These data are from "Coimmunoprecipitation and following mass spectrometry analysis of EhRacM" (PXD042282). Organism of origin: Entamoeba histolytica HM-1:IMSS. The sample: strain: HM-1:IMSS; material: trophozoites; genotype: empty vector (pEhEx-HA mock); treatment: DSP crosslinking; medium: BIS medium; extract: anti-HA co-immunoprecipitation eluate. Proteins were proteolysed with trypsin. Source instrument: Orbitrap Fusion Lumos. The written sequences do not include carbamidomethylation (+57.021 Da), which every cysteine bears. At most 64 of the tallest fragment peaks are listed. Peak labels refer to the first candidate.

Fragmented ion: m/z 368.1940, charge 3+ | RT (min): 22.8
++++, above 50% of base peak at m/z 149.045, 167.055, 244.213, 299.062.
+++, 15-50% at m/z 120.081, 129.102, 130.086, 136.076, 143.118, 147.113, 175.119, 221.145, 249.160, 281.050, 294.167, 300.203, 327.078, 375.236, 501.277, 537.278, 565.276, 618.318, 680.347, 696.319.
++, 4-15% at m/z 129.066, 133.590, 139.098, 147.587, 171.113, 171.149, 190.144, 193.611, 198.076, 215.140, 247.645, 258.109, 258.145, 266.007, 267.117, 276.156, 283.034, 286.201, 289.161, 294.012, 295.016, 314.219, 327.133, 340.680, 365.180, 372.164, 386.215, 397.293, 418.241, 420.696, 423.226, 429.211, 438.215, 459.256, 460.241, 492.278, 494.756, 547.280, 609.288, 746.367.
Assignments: 147.113: y1 +K | 276.156: y2 +E | 423.226: y3 +F | 609.288: y5 +GE | 696.319: y6 +S | 294.167: b2 +RH | 147.587: b2++ | 247.645: b4++ +LS | 680.347: b6 +GE | 340.680: b6++ | 129.102: y1-H2O | 130.086: y1-NH3 | 258.145: y2-H2O | 120.081: imm(F)
Possible peptides: {"RHLSGEFEK": "confident, 99%"}
PTMs: none
Theoretical neutral mass: 1101.5567 Da
Bonds covered: 6 of 8
Species: Entamoeba histolytica